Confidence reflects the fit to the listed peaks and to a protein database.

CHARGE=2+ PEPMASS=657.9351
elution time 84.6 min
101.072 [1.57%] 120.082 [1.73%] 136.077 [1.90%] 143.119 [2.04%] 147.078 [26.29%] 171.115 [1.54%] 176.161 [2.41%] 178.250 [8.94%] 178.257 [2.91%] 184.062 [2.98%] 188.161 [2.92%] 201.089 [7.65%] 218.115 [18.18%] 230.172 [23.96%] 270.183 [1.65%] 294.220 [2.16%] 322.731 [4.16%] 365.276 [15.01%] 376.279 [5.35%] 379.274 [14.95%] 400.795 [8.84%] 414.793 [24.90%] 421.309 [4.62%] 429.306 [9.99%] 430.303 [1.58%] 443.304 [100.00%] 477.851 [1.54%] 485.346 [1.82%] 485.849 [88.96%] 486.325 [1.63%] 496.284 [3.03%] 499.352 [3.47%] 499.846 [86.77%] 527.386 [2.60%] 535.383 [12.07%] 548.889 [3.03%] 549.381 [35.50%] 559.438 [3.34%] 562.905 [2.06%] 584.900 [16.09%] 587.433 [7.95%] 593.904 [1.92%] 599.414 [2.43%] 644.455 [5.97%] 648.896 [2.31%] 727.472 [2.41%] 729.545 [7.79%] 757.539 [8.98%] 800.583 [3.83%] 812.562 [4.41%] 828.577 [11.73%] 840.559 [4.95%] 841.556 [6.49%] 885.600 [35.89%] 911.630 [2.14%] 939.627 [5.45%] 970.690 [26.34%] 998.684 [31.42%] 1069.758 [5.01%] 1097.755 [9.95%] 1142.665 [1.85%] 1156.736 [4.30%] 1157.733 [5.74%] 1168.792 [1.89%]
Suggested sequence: [+229.1629]-K[+229.1629]GLAGLVAQ
Confidence: 99%
Competing matches: none in contention
Modifications: a TMT 6/10/11-plex tag on the N-terminus and a TMT 6/10/11-plex tag on K1; Molecular formula: C54[13C]8H109N13[15N]2O15; Precursor mass error: +9.1 ppm; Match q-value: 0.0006; Organism: Desulfitobacterium hafniense
Peak labels: 443.304: b5++; 499.846: b6++; 885.600: b5+; 549.381: b7++; 998.684: b6+; 970.690: a6+; 147.078: y1+; 414.793: b4++; 230.172: cleaved tag; 218.115: y2+; 584.900: b8++; 828.577: b4+; 1097.755: b7+; 757.539: b3+; 587.433: b1+; 729.545: a3+; 201.089: y2-NH3+; 644.455: b2+; 1069.758: a7+; 800.583: a4+; 559.438: a1+; 143.119: internal GL-CO; 1168.792: b8+; 270.183: internal GLV; 101.072: Q immonium; 171.115: internal GL

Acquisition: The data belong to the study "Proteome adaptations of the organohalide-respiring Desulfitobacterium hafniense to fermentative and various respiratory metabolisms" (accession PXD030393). This sample is of Desulfitobacterium hafniense DCB-2 origin. Experimental condition: strain: DCB-2; material: cells; extract: OFF-Gel peptide fraction; fraction: 11. Peptides were produced with trypsin as the protease. Fragmentation by HCD; spectra measured on Orbitrap Fusion Lumos.